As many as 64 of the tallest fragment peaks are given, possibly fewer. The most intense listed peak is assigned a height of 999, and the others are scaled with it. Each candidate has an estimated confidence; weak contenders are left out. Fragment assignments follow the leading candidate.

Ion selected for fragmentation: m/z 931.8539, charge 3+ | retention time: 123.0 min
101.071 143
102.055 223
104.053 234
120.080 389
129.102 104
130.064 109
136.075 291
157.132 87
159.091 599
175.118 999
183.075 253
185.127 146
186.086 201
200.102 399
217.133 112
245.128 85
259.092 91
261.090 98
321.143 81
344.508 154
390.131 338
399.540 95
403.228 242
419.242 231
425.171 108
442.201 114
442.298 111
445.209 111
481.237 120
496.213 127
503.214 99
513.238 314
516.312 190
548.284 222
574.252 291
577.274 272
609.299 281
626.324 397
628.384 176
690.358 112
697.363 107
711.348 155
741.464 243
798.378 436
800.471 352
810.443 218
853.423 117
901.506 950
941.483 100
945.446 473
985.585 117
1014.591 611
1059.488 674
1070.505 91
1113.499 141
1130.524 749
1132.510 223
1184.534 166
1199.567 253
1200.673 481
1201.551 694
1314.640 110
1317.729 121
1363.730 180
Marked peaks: 175.118 is y1+ | 403.228 is y3+ | 516.312 is y4+ | 901.506 is y8+ | 1014.591 is y9+ | 1200.673 is y10+ | 1363.730 is y11+ | 442.298 is b4+ | 628.384 is b5+ | 741.464 is b6+ | 985.585 is b8+ | 1317.729 is b11+ | 577.274 is internal-PFFGQ | 690.358 is internal-PFFGQL | 101.071 is immonium Q | 120.080 is immonium F | 136.075 is immonium Y | 159.091 is immonium W
Top candidate: KSLLWIPFFGQLYWLTGNLLIDR (99%)
Mods: none
Precursor mass error: -0.7 ppm
Intensity explained: 38%
Bonds covered: 12 of 22
Source protein: 1-acyl-sn-glycerol-3-phosphate acyltransferase (plsC, P26647)
Location: 96-118
Observed mass: 2792.540 Da

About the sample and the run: The sample: material: cell-free expression reaction (PURE system); time: 16 h at 37 °C; extract: tryptic digest. Digestion protease: trypsin. The instrument was Q Exactive.